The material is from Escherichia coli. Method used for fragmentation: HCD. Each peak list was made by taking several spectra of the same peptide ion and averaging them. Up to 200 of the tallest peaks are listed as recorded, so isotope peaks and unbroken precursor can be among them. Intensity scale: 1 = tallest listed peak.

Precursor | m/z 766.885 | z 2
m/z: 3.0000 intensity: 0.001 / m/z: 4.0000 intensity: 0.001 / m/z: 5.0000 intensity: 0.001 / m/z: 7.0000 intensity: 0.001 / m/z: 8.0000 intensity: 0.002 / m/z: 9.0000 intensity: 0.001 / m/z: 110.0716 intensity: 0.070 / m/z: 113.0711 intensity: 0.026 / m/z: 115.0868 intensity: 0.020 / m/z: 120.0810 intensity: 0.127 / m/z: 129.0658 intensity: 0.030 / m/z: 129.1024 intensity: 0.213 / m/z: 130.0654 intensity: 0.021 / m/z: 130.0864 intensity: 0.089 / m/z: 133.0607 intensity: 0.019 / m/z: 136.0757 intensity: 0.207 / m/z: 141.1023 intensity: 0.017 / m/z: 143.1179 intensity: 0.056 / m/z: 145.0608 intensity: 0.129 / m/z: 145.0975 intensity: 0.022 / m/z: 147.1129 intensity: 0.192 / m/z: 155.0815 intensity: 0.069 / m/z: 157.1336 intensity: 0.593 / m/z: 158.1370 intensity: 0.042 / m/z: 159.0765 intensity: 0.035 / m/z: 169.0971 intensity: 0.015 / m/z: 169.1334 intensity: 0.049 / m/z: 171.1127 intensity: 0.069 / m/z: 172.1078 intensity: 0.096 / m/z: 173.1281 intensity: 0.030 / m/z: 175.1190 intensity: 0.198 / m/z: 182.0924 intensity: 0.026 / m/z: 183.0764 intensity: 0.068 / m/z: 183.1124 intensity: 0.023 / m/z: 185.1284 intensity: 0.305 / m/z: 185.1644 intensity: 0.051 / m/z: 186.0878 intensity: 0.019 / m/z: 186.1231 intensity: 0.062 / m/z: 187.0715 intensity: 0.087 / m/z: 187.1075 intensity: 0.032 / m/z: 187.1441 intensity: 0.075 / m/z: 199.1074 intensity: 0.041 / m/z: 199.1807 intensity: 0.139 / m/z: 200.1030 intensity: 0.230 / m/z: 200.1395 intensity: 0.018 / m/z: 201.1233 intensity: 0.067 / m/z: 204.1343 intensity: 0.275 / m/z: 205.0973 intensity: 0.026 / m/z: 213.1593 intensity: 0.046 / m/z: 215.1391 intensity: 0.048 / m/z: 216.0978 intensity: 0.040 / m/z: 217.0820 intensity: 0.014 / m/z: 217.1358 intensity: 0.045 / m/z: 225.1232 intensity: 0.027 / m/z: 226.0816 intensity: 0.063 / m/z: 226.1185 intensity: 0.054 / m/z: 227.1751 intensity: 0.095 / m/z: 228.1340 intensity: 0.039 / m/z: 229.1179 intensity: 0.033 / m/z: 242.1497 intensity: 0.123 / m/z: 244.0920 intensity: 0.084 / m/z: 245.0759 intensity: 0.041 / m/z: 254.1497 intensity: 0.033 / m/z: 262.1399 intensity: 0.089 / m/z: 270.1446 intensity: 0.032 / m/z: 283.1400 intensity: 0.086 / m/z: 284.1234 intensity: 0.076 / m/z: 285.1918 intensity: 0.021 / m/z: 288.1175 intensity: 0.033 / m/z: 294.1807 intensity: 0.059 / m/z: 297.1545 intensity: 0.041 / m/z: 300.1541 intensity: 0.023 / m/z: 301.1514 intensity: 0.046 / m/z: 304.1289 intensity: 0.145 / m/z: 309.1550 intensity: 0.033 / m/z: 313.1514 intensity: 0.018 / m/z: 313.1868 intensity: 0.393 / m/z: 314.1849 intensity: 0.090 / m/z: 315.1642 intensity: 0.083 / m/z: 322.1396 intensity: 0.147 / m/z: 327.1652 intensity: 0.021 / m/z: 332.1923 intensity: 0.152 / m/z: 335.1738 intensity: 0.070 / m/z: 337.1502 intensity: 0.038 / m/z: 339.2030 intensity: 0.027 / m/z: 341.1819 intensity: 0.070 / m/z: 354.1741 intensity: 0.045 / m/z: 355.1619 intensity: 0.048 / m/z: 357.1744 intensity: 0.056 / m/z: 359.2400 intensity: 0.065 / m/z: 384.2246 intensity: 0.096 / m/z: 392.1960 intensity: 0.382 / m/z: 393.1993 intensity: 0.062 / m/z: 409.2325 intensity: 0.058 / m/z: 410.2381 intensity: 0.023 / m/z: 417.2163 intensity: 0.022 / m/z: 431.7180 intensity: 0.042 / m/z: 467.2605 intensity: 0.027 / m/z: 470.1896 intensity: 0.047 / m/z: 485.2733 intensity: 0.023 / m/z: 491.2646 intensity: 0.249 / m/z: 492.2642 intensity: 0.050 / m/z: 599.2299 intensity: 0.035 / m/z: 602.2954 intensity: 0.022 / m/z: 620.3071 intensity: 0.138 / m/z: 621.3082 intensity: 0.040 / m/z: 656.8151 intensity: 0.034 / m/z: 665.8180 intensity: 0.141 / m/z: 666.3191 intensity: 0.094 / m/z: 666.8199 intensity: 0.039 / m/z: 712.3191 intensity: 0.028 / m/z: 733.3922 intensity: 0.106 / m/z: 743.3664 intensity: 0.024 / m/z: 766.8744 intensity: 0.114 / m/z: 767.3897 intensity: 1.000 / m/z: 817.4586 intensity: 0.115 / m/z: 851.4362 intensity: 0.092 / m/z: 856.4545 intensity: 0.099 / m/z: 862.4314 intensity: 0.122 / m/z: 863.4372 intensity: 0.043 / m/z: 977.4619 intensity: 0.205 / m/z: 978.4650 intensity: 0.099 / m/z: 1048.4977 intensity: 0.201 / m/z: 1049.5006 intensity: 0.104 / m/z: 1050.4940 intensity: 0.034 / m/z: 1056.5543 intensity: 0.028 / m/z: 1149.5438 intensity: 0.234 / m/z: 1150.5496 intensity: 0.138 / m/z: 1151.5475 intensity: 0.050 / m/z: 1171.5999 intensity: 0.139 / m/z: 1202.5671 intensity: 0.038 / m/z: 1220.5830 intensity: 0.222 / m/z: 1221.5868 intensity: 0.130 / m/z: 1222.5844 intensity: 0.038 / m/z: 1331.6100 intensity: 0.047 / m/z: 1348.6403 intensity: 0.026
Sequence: AIQATADELEVGMGK
Assignment confidence: 0.99
Chemical formula: C64H109N17O24S
Theoretical neutral mass: 1531.7552 Da
Share of listed intensity explained: 56%
Backbone bonds with an ion: 13 of 14
Residues whose order the peaks leave open: A1-I2
Labelled peaks: 157.1336 -> a(2); 313.1868 -> b(3); 392.1960 -> y(4); 185.1284 -> b(2); 204.1343 -> y(2); 491.2646 -> y(5); 1149.5438 -> y(11); 200.1030 -> int. QA; 1220.5830 -> y(12); 129.1024 -> y(1)-18; 977.4619 -> y(9); 1048.4977 -> y(10); 147.1129 -> y(1); 665.8180 -> y(13)-18(2+); 1150.5496 -> y(11) isotope; 620.3071 -> y(6); 1221.5868 -> y(12) isotope; 242.1497 -> int. IQ; 862.4314 -> y(8); 766.8744 -> prec(2+); 733.3922 -> y(7); 1049.5006 -> y(10) isotope; 978.4650 -> y(9) isotope; 384.2246 -> b(4); 172.1078 -> int. QA-28; 666.3191 -> y(13)-18(2+) isotope; 314.1849 -> b(3) isotope; 130.0864 -> y(1)-17; 187.0715 -> int. AD; 283.1400 -> int. QAT-18; 335.1738 -> y(3); 201.1233 -> int. EV-28; 186.1231 -> y(2)-18; 393.1993 -> y(4) isotope; 1151.5475 -> y(11) 2nd isotope; 492.2642 -> y(5) isotope; 1331.6100 -> y(13)-17; 301.1514 -> int. QAT; 863.4372 -> y(8) isotope; 158.1370 -> a(2) isotope; 431.7180 -> y(8)(2+); 245.0759 -> int. DE; 621.3082 -> y(6) isotope; 666.8199 -> y(13)-18(2+) 2nd isotope; 1222.5844 -> y(12) 2nd isotope; 1202.5671 -> y(12)-18; 159.0765 -> int. AD-28; 1050.4940 -> y(10) 2nd isotope; 229.1179 -> int. EV; 288.1175 -> int. TAD; 187.1075 -> y(2)-17; 467.2605 -> b(5)-18; 1348.6403 -> y(13); 485.2733 -> b(5); 602.2954 -> y(6)-18; 285.1918 -> a(3); 217.0820 -> int. DE-28